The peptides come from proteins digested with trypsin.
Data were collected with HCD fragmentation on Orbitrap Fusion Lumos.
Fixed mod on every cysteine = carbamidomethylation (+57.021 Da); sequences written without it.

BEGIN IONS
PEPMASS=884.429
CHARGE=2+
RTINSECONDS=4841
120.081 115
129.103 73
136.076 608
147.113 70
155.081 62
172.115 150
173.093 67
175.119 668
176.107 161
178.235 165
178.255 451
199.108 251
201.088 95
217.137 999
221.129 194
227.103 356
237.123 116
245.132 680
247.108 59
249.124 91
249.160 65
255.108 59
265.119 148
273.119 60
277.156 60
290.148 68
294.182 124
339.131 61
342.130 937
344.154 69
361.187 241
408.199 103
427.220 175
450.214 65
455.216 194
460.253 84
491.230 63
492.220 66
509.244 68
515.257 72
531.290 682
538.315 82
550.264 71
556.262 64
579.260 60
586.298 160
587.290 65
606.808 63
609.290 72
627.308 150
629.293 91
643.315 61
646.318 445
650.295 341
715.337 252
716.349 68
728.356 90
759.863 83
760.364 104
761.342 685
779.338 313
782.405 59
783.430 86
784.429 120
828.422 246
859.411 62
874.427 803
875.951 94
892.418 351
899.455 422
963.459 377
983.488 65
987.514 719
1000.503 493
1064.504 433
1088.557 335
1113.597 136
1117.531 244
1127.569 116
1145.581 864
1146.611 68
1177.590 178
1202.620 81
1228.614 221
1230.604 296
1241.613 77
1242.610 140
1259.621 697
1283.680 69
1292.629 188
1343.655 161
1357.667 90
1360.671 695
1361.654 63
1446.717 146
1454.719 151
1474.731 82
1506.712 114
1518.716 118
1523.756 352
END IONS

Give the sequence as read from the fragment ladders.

Precursor neutral mass is 1766.843 Da (m/z 884.429, charge state 2+).

y series, C-terminal end first, starting from the mass of water plus a proton (19.018):
y1 175.119: +156.101 = R
y2 290.148: +115.029 = D
y3 361.187: +71.039 = A
y4 460.253: +99.066 = V
y5 531.290: +71.037 = A
y6 646.318: +115.028 = D
y7 761.342: +115.024 = D
y8 874.427: +113.085 = L/I
y9 987.514: +113.087 = L/I
y10 1088.557: +101.043 = T
y11 1145.581: +57.024 = G
y12 1259.621: +114.040 = N
y13 1360.671: +101.050 = T
Last y ion to whole peptide (MH+): 407.18 = a gap (residues unknown)

From the N-terminus, the b series, with one proton (1.007) as its origin:
b2 245.132: +244.125 = a gap that could be F + P, or L/I + M
b3 408.199: +163.067 = Y
b4 509.244: +101.045 = T

These steps get as far as (244.125 Da)YTNGTLLDDAVADR, leaving the gaps open. I and L are not distinguished.

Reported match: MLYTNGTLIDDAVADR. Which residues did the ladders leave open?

ML accounts for the 244.125 gap (calc. 244.125).
Peptide mass: 1766.851 Da (calculated).

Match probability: 0.99
Peak assignments: [(136.076, "imm. Y"), (175.119, "y1"), (217.137, "a2"), (237.123, "int(YT-CO)"), (245.132, "b2"), (247.108, "int(YT-H2O)"), (249.160, "int(LY-CO)"), (265.119, "int(YT)"), (273.119, "y2-NH3"), (277.156, "int(LY)"), (290.148, "y2"), (344.154, "y3-NH3"), (361.187, "y3"), (408.199, "b3"), (460.253, "y4"), (491.230, "b4-H2O"), (509.244, "b4"), (531.290, "y5"), (629.293, "y6-NH3"), (646.318, "y6"), (761.342, "y7"), (874.427, "y8"), (987.514, "y9"), (1088.557, "y10"), (1127.569, "y11-H2O"), (1145.581, "y11"), (1241.613, "y12-H2O"), (1242.610, "y12-NH3"), (1259.621, "y12"), (1343.655, "y13-NH3"), (1360.671, "y13"), (1506.712, "y14-NH3"), (1523.756, "y14")]